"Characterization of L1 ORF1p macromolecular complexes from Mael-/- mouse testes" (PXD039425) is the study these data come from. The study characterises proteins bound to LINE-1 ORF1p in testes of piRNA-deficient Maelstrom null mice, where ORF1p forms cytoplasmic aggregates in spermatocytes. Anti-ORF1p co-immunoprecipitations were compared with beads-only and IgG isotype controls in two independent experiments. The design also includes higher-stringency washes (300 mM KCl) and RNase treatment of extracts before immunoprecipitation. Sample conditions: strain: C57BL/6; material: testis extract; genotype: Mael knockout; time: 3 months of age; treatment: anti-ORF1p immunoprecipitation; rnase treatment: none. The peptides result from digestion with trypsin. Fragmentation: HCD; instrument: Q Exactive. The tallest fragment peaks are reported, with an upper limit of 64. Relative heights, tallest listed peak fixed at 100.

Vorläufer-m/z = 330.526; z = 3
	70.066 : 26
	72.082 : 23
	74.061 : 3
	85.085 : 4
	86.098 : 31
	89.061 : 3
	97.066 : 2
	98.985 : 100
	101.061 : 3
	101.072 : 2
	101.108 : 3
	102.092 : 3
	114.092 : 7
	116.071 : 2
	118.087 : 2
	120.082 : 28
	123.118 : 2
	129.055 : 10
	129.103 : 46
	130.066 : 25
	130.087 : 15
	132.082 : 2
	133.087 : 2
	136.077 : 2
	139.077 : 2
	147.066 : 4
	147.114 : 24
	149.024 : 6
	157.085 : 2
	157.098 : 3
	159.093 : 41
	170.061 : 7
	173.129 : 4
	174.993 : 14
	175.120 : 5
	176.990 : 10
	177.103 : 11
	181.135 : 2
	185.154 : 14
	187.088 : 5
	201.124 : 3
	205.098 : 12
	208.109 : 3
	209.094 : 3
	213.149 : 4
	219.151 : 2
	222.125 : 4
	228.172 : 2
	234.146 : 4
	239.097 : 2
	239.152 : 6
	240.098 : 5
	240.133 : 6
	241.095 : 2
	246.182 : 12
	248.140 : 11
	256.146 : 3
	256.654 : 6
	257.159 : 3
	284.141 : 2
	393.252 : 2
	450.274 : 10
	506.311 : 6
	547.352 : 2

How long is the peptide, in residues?
Residues: 8.

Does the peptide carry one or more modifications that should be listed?
No, none.

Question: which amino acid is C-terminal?
Lysine, written K.

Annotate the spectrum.
129.10  y1-H2O
159.09  imm. W
120.08  imm. F
70.07  imm. P
147.11  y1
72.08  imm. V
130.09  y1-NH3
246.18  y2
450.27  y4
239.15  b2-H2O
240.13  b2-NH3
101.11  a1
257.16  b2
74.06  y1 2+
393.25  y3
101.07  imm. Q
228.17  y2-H2O

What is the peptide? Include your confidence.
1. KQPWGFVK (99%)

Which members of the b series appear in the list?
b2.

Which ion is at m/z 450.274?
m/z 450.274 represents y4, namely the last 4 residues (GFVK), charge 1+.